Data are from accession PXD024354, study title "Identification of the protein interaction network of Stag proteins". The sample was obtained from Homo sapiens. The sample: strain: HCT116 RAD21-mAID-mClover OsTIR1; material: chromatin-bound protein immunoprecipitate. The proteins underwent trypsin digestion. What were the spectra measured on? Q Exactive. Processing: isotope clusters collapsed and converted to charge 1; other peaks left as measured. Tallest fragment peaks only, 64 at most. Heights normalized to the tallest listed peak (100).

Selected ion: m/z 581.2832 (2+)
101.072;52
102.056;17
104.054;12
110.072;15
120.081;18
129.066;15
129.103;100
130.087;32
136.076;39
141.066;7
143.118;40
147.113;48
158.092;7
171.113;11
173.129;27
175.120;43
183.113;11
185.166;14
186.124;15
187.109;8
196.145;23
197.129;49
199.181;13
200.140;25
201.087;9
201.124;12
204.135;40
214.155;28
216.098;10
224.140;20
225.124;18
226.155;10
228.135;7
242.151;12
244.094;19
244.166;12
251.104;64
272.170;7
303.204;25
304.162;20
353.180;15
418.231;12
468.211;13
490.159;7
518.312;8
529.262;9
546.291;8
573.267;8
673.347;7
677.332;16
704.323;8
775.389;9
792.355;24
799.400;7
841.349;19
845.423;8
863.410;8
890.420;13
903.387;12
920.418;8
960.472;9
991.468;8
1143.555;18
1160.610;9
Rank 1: QLQDMQDVGK (prob. 99%)
Chemical formula: C47H80N14O18S; Calculated mass: 1160.5496 Da; Bonds covered: 8 of 9; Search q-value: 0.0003; Protein's organism: Homo sapiens; Observed mass: 1160.552 Da; Order not shown by the fragments: Q1-L2
Identified fragments:
y1 +K: 147.113
y2 +G: 204.135
y3 +V: 303.204
y4 +D: 418.231
y5 +Q: 546.291
y6 +M: 677.332
y7 +D: 792.355
y8 +Q: 920.418
b2 +QL: 242.151
y1-18: 129.103
y1-17: 130.087
y2-18: 186.124
y2-17: 187.109
y5-17: 529.262
y8-17: 903.387
b2-18: 224.140
b2-17: 225.124
b3-17: 353.180
b4-17: 468.211
b7-18: 841.349
a1: 101.072
a2: 214.155
DMQD internal: 490.159
imm. M: 104.054